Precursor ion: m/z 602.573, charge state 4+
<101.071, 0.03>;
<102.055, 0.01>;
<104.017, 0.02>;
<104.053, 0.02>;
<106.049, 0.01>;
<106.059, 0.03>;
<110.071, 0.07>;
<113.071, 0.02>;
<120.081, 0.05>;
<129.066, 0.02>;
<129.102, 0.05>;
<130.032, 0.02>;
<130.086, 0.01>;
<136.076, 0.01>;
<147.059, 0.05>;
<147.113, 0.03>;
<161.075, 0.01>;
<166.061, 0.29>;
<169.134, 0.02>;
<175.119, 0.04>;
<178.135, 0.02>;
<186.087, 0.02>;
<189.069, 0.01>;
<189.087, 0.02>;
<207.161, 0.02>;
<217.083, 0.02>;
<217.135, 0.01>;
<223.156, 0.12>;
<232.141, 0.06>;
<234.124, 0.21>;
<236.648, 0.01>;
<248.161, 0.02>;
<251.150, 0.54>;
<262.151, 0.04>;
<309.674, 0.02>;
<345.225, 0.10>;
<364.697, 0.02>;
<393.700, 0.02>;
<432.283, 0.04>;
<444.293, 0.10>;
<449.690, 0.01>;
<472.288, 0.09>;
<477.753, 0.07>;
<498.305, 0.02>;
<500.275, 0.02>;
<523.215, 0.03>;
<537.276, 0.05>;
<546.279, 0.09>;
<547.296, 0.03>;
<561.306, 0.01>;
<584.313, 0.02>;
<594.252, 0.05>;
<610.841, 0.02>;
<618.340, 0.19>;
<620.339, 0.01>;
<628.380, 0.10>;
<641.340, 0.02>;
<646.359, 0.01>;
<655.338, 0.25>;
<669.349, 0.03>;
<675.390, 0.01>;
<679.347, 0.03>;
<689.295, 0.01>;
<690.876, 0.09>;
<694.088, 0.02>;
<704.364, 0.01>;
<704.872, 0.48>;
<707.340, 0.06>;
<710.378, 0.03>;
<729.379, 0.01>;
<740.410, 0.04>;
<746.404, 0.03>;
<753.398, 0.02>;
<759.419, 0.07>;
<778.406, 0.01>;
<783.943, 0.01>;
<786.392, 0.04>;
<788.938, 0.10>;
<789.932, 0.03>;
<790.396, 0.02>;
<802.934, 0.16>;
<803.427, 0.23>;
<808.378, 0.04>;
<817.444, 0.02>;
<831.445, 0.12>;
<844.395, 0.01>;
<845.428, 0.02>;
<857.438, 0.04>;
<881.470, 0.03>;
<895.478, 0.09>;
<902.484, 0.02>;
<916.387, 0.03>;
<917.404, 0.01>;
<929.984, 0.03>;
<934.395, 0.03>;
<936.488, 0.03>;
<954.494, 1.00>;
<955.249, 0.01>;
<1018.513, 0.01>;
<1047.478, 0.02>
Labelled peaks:
mz,ion
175.12,y1
232.14,y2
345.23,y3
444.29,y4
618.34,y5
309.67,y5^2
746.40,y6
803.43,y7
902.48,y8
500.28,y9^2
740.41,y20^3
189.07,b2
655.34,b12^2
704.87,b13^2
753.40,b14^2
802.93,b15^2
831.45,b16^2
895.48,b17^2
729.38,y6-17
786.39,y7-17
393.70,y7-17^2
788.94,y14-17^2
817.44,y15-17^2
161.08,a2
101.07,imm(Q)
102.06,imm(E)
104.05,imm(M)
What it could be:
* GMPVRDTGRPIEVPVGQC(pam)VLGR (0.90)
Monoisotopic mass: 2406.2624 Da; Explained intensity: 35%; Bonds covered: 11 of 21; Precursor neutral mass: 2406.263 Da; Residues whose order the peaks leave open: G1-M2, P3-E12

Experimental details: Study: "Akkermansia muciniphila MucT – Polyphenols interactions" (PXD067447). Taxon: Akkermansia muciniphila ATCC BAA-835. Recorded for this sample: strain: MucT (ATCC BAA-835); material: cells; medium: basal medium; treatment: vehicle control; time: 21 h. The proteins had been digested by trypsin. The peptide ions were fragmented by HCD; the mass spectrometer was Orbitrap Exploris 480.